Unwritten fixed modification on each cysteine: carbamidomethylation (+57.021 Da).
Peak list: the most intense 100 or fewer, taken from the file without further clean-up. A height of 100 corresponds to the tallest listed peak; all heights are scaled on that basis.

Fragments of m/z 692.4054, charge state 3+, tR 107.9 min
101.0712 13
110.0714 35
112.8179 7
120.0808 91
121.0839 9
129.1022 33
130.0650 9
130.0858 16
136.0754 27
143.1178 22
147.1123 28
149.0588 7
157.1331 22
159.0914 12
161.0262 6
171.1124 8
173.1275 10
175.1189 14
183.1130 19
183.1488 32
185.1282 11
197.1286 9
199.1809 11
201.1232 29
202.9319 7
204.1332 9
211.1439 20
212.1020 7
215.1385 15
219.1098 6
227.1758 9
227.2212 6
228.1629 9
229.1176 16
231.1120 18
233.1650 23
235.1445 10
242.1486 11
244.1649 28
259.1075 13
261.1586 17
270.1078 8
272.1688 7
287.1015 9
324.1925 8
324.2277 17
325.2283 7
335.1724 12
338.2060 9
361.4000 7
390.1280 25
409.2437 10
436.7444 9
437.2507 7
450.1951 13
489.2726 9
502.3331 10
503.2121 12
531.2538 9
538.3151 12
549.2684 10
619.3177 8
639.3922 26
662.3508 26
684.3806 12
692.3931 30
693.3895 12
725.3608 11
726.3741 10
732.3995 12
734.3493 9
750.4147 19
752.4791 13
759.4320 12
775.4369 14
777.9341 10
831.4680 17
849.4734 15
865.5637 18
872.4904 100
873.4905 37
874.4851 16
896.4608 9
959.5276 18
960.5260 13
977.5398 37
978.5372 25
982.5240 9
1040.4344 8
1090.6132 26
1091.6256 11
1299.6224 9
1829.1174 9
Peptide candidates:
1. EVLASHLVQLIPILVN(+0.98)GMK (prob. 0.99)
Formula: C95H163N23O26S | Theoretical neutral mass: 2074.1860 Da | Precursor mass error: +4.0 ppm | Intensity explained: 42% | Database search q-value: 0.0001 | Source protein: Transportin-2 (TNPO2, O14787) | Protein positions: 289-307 | Measured neutral mass: 2074.194 Da
Ions assigned:
y8: 872.4904
b9: 977.5398
y8 M+1: 873.4905
H immonium: 110.0714
y1-H2O: 129.1022
a2: 201.1232
y1: 147.1123
b10: 1090.6132
y6: 662.3508
b9 M+1: 978.5372
b7: 750.4147
b9-H2O: 959.5276
b8-H2O: 831.4680
int LIP: 324.2277
b2: 229.1176
y1-NH3: 130.0858
b8: 849.4734
y7: 775.4369
Q immonium: 101.0712
y4: 450.1951
b9-H2O M+1: 960.5260
b7-H2O: 732.3995
y3: 335.1724
b10 M+1: 1091.6256
y5: 549.2684
y8++: 436.7444
b9++: 489.2726
b6-H2O: 619.3177
b3-H2O: 324.1925
int LIP M+1: 325.2283
int SHLV: 437.2507

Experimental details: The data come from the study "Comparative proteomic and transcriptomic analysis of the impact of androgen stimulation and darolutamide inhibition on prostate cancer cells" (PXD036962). Organism(s): Homo sapiens. The sample: strain: VCaP; material: prostate cancer cell line. Peptides were generated by digestion with trypsin. Mass spectrometer: Q Exactive Plus. Fragmentation method: HCD.